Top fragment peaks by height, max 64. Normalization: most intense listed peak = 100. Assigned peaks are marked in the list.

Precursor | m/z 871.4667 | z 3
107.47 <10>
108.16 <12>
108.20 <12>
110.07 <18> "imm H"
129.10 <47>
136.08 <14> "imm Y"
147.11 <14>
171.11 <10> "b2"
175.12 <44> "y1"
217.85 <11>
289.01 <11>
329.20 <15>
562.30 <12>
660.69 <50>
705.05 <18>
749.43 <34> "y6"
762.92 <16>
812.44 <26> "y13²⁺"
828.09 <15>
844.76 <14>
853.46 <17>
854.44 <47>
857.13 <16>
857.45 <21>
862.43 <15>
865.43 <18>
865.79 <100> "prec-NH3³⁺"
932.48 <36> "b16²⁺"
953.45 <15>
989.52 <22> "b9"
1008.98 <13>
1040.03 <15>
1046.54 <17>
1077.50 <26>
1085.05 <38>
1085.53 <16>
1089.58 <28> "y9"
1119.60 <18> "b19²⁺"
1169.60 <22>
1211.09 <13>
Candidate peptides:
1. GLYALDRAEQLHRPQDNIFVTR (highly likely, 90%)
Mods: none; Chemical formula: C115H182N36O34; Mass error: +6.3 ppm; Explained intensity: 38%; Backbone bonds with an ion: 6 of 21; Source protein: NAD(P)-dependent iron-only hydrogenase catalytic subunit (SAMN02745219_02958, A0A1M6KRP4); Protein positions: 528-549; Order not fixed by the main ion series: G1-L2, Y3-E9, Q10-R13, P14-D16, N17-F19, V20-T21

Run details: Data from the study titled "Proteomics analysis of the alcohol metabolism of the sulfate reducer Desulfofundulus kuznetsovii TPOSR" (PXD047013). The sample was obtained from Desulfofundulus sp. TPOSR. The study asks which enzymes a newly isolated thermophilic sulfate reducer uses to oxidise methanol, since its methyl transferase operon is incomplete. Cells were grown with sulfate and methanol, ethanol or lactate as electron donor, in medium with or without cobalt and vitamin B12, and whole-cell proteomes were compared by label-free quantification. Conditions of this sample: strain: TPOSR (DSM 110707); genome: GCF_011393055.1; material: cells; treatment: lactate (20 mM) as electron donor; time: mid-exponential phase. Digestion of the proteins employed trypsin. The peptide ions were fragmented by HCD; the mass spectrometer was Orbitrap Exploris 480.